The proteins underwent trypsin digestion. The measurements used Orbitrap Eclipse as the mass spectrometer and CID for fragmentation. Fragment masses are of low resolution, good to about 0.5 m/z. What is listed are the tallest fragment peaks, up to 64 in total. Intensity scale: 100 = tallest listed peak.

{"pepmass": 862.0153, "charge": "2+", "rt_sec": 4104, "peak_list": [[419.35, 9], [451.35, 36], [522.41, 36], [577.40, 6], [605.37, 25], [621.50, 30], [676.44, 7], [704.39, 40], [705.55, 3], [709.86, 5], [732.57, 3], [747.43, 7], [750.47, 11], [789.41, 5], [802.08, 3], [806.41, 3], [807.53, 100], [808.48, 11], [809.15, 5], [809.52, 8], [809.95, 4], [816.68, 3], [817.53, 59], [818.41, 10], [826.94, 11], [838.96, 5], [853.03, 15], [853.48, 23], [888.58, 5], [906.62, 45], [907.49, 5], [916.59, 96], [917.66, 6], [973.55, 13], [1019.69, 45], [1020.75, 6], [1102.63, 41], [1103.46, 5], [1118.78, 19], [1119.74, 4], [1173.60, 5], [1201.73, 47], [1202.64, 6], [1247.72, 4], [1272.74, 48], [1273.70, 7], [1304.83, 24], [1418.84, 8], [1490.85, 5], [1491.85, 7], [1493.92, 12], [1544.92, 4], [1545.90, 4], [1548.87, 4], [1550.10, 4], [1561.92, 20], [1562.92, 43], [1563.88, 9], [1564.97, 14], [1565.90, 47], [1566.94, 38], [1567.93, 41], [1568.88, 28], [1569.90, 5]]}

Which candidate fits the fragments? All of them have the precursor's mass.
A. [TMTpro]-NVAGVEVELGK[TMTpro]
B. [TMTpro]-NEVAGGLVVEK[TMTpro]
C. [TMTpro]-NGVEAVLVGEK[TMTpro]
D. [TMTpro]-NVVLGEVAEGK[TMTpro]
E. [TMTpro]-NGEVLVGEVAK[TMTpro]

Candidate E. Matches among the b and y ions: 8 for A, 4 for B, 7 for C, 6 for D and 19 for E.

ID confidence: 0.99
Marked peaks:
y5	807.53
b6	916.59
b5	817.53
b10	1272.74
b9	1201.73
y7	1019.69
y6	906.62
b8	1102.63
b4	704.39
y1	451.35
y2	522.41
y3	621.50
b3	605.37
y10	1304.83
y8	1118.78
precursor-H2O++	853.03
b7	973.55
y5 M+1	808.48
y4	750.47
b5 M+1	818.41
b1	419.35
a4	676.44
b10 M+1	1273.70
b6 M+1	917.66
a3	577.40
y7 M+1	1020.75
b9 M+1	1202.64
b8 M+1	1103.46
y6 M+1	907.49
y9	1247.72
y8 M+1	1119.74
y4-H2O	732.57
b4 M+1	705.55